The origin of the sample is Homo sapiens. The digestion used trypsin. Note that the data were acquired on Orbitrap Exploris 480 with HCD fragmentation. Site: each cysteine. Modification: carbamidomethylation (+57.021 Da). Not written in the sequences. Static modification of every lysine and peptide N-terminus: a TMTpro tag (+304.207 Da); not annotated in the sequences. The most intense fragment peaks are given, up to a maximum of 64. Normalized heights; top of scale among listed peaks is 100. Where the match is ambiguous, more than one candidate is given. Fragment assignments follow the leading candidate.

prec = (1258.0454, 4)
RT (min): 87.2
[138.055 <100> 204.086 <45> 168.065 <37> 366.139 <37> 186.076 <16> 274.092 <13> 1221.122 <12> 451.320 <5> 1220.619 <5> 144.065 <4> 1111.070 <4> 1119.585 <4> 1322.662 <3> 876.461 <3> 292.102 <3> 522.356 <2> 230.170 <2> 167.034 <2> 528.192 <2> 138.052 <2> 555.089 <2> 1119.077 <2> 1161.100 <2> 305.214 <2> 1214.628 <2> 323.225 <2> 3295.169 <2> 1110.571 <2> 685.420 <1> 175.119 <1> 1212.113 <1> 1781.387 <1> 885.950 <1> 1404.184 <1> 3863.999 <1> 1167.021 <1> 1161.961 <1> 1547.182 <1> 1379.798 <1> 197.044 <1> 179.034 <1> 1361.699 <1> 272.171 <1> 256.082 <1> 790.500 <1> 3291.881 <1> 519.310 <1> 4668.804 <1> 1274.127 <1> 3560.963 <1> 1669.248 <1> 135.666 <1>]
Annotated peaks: ox HexNAc fragment = 138.06, ox HexNAc = 204.09, ox HexNAc-2H2O = 168.07, ox HexHexNAc = 366.14, ox HexNAc-H2O = 186.08, Y1²⁺ iso1 = 1221.12, y1 = 451.32, Y1²⁺ = 1220.62, ox HexNAc fragment = 144.07, Y0²⁺ iso1 = 1119.59, b5 = 876.46, y2 = 522.36, ox Hex2HexNAc = 528.19, Y0²⁺ = 1119.08, whole tag = 305.21, y8 = 1214.63, y3 = 685.42, y9 = 1361.70, b2 = 519.31
Peptide: VDLEDFENNTAYAK, glycosylated (about 2791 Da of glycan, composition uncertain), taking the precursor as the M+1 isotope peak
Match confidence: 0.90